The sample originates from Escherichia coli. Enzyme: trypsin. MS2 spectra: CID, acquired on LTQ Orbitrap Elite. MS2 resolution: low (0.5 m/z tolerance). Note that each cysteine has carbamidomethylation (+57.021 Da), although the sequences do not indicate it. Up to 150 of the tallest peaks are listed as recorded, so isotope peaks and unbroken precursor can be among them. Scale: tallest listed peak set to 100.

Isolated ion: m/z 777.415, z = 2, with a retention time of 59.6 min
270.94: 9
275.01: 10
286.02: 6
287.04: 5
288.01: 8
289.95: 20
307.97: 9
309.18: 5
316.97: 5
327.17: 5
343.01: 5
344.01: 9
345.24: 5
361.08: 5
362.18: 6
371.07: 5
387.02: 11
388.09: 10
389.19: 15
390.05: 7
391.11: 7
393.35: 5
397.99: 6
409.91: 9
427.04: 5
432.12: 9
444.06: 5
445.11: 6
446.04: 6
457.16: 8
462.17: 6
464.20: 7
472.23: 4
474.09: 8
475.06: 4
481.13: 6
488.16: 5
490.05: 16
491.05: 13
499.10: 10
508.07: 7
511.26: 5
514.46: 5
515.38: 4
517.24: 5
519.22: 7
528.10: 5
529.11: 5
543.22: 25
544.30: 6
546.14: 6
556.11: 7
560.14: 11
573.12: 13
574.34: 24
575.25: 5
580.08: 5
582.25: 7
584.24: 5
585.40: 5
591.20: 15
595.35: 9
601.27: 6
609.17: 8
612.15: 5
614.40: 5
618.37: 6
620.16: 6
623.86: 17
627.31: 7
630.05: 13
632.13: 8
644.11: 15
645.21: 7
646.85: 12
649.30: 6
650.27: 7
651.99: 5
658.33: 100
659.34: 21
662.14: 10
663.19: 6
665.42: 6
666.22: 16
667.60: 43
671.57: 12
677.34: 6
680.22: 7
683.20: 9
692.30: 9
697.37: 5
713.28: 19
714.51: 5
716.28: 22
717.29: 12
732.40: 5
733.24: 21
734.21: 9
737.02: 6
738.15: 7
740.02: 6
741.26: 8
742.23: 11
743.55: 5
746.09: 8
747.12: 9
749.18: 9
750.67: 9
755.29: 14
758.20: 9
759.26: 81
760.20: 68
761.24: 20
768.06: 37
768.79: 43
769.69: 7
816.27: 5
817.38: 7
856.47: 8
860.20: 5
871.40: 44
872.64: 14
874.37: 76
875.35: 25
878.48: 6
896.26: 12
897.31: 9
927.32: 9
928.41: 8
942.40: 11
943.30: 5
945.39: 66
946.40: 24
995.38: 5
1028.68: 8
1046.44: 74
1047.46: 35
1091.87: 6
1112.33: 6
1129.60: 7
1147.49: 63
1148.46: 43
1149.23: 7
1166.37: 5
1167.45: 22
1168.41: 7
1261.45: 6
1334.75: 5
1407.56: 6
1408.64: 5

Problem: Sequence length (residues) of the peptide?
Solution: Number of residues: 15.

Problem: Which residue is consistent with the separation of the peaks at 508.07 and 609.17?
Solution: With a residue mass of 101.05, threonine (T) matches the gap of 101.10.

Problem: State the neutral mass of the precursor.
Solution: It comes to 1552.815 Da, via (m/z − 1.00728) × 2.

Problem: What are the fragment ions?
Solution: 275.01 (y2) | 289.95 (b3-18) | 307.97 (b3) | 490.05 (b5-18) | 508.07 (b5) | 574.34 (y11^2+) | 584.24 (y5-17) | 591.20 (b6-18) | 601.27 (y5) | 609.17 (b6) | 623.86 (y12^2+) | 658.33 (y6) | 659.34 (y6 isotope) | 662.14 (b7-18) | 667.60 (y13^2+) | 680.22 (b7) | 755.29 (y7-18) | 768.06 (precursor-18^2+) | 874.37 (y8) | 875.35 (y8 isotope) | 896.26 (b9) | 897.31 (b9 isotope) | 945.39 (y9) | 946.40 (y9 isotope) | 1046.44 (y10) | 1047.46 (y10 isotope) | 1129.60 (y11-18) | 1147.49 (y11) | 1148.46 (y11 isotope) | 1166.37 (b12) | 1261.45 (b13-18) | 1407.56 (b14) | 1408.64 (b14 isotope)

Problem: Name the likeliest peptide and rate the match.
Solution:
1. GYSVTTATDGNVLKK: 99%

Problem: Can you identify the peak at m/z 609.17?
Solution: The peak at m/z 609.17 comes from b6, that is, the first 6 residues (GYSVTT), charge 1+.

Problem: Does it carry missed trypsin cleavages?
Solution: 1 missed: after K14.

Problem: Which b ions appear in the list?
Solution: b3, b5, b6, b7, b9, b12 and b14.

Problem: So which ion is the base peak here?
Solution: m/z 658.33 is y6: the last 6 residues (GNVLKK), charge 1+.